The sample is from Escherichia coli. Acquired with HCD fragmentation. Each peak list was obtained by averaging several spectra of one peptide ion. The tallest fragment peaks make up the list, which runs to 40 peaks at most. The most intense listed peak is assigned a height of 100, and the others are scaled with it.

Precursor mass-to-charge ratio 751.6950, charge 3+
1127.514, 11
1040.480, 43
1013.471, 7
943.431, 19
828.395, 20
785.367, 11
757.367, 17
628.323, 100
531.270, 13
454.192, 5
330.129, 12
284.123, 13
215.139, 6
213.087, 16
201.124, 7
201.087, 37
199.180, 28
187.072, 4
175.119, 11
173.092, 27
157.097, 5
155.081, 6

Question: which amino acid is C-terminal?
Arginine (R)

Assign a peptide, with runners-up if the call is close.
1. AEEAGVDLVEISPN(deam)AEPPVC(cam)R	0.99

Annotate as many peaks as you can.
157.097	int(GV)
173.092	a2
175.119	y1
187.072	int(N(deam)A)
201.087	b2
201.124	int(IS)
213.087	int(PN(deam))
284.123	int(PN(deam)A)
330.129	b3
531.270	y4
628.323	y5
757.367	y6
785.367	b8
828.395	y7
943.431	y8
1013.471	b10
1040.480	y9
1127.514	y10

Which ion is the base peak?
m/z 628.323 = y5; the last 5 residues (PPVCR), charge 1+.